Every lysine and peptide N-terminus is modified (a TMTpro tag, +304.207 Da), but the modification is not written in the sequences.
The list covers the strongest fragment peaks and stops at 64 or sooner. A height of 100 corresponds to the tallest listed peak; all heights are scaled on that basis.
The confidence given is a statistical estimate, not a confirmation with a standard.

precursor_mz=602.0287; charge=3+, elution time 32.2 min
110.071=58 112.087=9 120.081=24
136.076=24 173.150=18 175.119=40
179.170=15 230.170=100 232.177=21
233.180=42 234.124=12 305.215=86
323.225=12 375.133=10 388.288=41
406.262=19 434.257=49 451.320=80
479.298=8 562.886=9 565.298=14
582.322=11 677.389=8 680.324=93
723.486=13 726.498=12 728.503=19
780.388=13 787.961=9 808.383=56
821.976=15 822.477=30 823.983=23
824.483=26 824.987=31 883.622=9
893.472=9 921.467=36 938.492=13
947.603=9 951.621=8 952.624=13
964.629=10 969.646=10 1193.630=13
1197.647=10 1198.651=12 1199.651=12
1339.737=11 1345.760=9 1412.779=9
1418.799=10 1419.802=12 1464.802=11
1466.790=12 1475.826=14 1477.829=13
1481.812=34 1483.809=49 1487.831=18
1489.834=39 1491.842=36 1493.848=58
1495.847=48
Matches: {"EMDQLKK": 0.99}
Mods: only the fixed ones | Molecular formula: C61[13C]21H141N13[15N]6O22S | Theoretical neutral mass: 1803.0746 Da | Precursor error: -5.7 ppm | Intensity explained: 31% | Bond coverage: 6 of 6 | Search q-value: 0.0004 | Source protein: 1-phosphatidylinositol 4,5-bisphosphate phosphodiesterase beta-4 (PLCB4, Q15147) | Residues: 1132-1138 | Taxon: Homo sapiens | Measured neutral mass: 1803.064 Da
Labelled peaks:
305.22,tag ion
375.13,MDQ internal
406.26,a1
434.26,b1
451.32,y1
562.89,y4^2
565.30,b2
677.39,b6^2
680.32,b3
780.39,a4
808.38,b4
883.62,y2
893.47,a5
921.47,b5

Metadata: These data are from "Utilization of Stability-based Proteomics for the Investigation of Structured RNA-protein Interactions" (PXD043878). Source species: Homo sapiens. The sample: strain: LNCaP; material: nuclear lysate. The peptides come from proteins digested with trypsin. Run on Orbitrap Exploris 480, fragmented with HCD.